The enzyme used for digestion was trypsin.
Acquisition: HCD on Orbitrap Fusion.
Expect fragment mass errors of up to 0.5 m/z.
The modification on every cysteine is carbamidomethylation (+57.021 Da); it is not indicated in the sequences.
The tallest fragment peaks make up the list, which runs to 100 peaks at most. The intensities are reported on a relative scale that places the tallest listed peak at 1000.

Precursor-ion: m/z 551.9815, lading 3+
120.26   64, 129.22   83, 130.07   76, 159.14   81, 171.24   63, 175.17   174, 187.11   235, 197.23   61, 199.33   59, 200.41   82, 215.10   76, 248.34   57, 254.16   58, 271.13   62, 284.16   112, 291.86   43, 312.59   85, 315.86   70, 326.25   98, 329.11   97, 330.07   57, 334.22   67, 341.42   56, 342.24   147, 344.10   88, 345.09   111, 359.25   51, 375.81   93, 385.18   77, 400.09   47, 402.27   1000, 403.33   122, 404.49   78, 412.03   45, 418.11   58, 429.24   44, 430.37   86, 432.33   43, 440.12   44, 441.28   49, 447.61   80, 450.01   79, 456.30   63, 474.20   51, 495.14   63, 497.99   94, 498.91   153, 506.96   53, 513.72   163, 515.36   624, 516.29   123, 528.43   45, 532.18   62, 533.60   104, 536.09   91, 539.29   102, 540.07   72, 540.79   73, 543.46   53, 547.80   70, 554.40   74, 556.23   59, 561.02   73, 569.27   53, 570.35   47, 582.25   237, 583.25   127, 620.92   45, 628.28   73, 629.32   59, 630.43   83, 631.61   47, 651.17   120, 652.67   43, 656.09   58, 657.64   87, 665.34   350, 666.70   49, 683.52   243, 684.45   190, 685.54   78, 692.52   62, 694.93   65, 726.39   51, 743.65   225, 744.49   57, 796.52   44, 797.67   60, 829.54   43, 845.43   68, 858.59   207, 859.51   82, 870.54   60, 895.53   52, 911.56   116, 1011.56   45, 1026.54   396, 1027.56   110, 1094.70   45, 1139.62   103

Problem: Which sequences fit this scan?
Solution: {"RPSAGLTLDDLIGVAR": "very high"}

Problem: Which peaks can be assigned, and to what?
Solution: 129.22 is a1 | 175.17 is y1 | 254.16 is b2 | 342.24 is b7++ | 402.27 is y4 | 403.33 is y4 13C | 456.30 is b9++ | 513.72 is b10++ | 515.36 is y5 | 516.29 is y5 13C | 582.25 is b6 | 657.64 is y13++ | 665.34 is b7-H2O | 683.52 is b7 | 796.52 is b8 | 858.59 is y8 | 859.51 is y8 13C | 911.56 is b9 | 1026.54 is b10 | 1027.56 is b10 13C | 1139.62 is b11

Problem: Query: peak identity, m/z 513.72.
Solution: The signal at m/z 513.72 is annotated b10++: the first 10 residues (RPSAGLTLDD), charge 2+.